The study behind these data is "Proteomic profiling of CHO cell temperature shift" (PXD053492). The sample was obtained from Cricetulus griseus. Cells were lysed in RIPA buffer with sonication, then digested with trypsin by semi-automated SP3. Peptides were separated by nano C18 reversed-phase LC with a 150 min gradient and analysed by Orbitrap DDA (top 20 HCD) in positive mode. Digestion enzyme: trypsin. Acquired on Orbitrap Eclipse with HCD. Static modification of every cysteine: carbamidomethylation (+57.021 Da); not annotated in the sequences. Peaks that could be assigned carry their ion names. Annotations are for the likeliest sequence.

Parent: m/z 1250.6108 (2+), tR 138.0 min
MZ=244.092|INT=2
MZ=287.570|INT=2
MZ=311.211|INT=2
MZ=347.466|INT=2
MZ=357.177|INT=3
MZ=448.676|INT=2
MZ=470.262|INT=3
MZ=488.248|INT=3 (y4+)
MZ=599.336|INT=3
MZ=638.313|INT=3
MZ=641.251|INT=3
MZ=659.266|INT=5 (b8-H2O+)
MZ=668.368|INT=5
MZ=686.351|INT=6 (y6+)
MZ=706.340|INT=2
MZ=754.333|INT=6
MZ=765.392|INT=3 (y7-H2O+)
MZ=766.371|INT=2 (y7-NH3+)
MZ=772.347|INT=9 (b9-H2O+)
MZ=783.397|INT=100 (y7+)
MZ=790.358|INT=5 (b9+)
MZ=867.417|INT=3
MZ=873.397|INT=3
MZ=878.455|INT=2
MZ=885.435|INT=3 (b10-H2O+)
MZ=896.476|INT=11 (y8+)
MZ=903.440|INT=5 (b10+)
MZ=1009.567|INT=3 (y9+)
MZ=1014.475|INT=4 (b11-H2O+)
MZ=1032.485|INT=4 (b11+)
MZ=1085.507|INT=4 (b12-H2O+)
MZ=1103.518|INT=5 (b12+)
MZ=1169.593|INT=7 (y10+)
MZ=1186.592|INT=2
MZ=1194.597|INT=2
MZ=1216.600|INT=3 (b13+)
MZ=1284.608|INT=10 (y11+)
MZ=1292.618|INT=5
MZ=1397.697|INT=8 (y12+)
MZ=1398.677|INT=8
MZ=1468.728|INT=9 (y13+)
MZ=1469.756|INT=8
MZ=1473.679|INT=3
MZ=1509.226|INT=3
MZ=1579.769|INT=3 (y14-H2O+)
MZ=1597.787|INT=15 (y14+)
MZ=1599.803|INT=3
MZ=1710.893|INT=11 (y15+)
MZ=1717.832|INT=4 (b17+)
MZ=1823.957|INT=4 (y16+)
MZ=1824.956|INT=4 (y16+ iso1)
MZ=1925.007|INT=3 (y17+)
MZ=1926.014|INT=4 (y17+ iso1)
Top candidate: DGSASGTTLLEALDCILPPTRPTD
Confidence: very high
Elemental formula: C105H174N28O40S
Precursor mass error: -3.7 ppm
Intensity explained: 77%
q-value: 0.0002
Neutral mass: 2499.207 Da